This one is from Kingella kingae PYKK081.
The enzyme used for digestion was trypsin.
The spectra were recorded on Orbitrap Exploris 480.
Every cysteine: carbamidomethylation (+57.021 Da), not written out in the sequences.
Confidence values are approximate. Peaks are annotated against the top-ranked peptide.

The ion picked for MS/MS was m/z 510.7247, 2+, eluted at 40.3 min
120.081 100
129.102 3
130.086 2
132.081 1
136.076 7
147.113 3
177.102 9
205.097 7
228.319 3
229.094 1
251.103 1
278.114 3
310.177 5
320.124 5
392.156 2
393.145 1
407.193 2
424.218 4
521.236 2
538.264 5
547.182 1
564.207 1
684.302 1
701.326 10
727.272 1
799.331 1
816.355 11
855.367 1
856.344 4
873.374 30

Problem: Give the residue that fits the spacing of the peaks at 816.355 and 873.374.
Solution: The observed gap, 57.019, agrees with the residue mass of glycine (G), 57.021.

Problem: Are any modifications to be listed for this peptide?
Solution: No, there is none to report.

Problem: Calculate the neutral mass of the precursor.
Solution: Mass (neutral) 1019.435 Da, computed as (m/z − 1.00728) × 2.

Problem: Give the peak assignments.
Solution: y1+ (147.113), y2+ (310.177), y3+ (424.218), y4+ (538.264), y5+ (701.326), y6+ (816.355), y7+ (873.374), b2+ (205.097), b3+ (320.124), y1-H2O+ (129.102), y1-NH3+ (130.086), y3-NH3+ (407.193), y4-NH3+ (521.236), y5-NH3+ (684.302), y6-NH3+ (799.331), y7-H2O+ (855.367), y7-NH3+ (856.344), a2+ (177.102), internal-NN (229.094), internal-YN (278.114), internal-YNN (392.156), immonium F (120.081), immonium Y (136.076)

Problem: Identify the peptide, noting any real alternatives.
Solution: FGDYNNYK (99%)

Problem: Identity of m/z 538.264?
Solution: m/z 538.264 is identified as y4+, representing the last 4 residues (NNYK), charge 1+.

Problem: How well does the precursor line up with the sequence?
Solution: m/z (calc) = 510.7247; error = 0.0 ppm.

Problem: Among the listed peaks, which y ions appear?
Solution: y1, y2, y3, y4, y5, y6 and y7.

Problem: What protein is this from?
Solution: PilC2 (pilC2, B6SE68), residues 584 to 591; the same sequence is also encoded elsewhere (other genes: 1).